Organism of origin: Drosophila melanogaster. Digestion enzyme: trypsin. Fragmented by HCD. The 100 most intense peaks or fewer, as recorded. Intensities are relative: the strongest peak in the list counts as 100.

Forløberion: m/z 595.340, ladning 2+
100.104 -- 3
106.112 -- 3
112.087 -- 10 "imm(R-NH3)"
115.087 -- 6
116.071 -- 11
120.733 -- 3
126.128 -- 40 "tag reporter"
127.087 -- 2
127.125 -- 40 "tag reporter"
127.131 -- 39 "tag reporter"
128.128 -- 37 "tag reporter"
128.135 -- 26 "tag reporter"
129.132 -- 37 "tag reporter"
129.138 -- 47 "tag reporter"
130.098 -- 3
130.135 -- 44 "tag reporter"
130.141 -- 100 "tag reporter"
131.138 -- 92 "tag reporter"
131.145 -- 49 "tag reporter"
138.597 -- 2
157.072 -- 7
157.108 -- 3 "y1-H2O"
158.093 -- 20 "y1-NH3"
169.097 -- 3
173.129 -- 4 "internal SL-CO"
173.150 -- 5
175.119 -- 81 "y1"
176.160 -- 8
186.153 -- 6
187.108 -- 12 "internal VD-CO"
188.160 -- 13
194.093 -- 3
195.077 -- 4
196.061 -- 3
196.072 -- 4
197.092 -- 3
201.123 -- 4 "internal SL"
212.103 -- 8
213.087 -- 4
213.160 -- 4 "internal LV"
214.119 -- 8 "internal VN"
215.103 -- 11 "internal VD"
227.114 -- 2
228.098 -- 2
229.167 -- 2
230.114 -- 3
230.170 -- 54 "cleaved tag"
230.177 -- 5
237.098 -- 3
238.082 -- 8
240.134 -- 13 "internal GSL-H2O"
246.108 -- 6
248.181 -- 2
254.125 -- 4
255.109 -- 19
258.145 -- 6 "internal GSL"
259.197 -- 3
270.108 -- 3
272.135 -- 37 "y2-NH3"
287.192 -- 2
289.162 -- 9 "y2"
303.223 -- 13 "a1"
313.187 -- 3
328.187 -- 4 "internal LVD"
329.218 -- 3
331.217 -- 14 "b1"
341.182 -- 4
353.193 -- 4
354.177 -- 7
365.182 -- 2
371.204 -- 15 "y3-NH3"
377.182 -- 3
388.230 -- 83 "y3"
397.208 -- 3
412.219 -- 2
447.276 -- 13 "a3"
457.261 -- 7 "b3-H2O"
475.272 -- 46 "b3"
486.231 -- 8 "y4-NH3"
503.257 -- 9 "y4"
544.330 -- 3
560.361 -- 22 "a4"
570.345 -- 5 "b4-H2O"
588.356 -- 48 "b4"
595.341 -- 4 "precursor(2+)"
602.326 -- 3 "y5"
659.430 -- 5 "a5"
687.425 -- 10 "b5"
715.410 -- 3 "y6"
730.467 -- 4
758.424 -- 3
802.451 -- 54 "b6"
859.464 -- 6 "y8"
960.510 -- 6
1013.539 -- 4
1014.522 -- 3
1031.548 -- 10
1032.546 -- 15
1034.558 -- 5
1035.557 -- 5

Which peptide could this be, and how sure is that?
(tmt)-TGSLVDVNR [0.99]

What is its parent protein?
Protein mago nashi (mago, P49028), residues 105 to 113.

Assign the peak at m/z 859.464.
The ion observed at m/z 859.464 is y8. It represents the last 8 residues (GSLVDVNR), charge 1+.